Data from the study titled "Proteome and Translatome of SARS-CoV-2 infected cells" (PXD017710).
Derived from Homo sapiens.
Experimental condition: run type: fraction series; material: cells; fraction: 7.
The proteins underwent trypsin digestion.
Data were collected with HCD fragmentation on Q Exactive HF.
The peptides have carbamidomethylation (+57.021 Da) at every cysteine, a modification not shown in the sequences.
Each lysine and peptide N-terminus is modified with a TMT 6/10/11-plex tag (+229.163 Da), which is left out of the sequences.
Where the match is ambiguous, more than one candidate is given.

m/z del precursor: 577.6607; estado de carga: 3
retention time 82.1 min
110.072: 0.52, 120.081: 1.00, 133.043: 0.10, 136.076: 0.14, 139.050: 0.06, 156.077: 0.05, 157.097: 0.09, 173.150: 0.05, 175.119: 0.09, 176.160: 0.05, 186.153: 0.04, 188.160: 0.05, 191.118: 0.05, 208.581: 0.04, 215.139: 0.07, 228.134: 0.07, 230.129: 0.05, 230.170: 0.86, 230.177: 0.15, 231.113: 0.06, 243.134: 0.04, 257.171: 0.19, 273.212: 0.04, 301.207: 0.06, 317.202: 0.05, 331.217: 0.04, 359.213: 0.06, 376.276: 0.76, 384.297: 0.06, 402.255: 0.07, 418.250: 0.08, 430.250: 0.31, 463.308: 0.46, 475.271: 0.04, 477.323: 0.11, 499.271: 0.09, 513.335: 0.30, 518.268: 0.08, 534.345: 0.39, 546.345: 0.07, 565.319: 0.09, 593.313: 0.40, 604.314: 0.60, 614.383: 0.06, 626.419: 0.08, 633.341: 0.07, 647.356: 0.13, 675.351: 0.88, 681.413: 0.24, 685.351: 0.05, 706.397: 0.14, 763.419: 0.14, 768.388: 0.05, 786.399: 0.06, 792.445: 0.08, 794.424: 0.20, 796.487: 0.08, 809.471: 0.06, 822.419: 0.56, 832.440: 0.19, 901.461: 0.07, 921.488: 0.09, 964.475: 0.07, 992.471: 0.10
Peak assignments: y1 +K (376.276); y2 +H (513.335); y2++ (257.171); y3 +L (626.419); b1 +A (301.207); b2 +E (430.250); b3 +Y (593.313); b4 +L (706.397); b5 +G (763.419); b6 +S[-18.0106] (832.440); b7 +C (992.471); a1 (273.212); a2 (402.255); a3 (565.319); a7 (964.475); imm(H) (110.072); imm(C(cam)) (133.043); imm(Y) (136.076); whole tag (230.170)
Putative peptide: AEYLGS[-18.0106]CLLHK
Conf.: very likely
Also possible: n/a
Modifications: dehydration on S6; Theoretical neutral mass: 1729.9591 Da; Share of listed intensity explained: 40%; Bonds covered: 10 of 10; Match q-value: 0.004; Source protein: Long-chain-fatty-acid--CoA ligase 5 (ACSL5, Q9ULC5); Organism: Homo sapiens; Residues the ladder does not order: none
Likely also present: STGEAFVQFASK, 3+, precursor 577.32. Ions: b2 (418.250); y2 (463.308); b3 (475.271); y3 (534.345); b4 (604.314); b5 (675.351); y4 (681.413); y5 (809.471); b6 (822.419); b7 (921.488)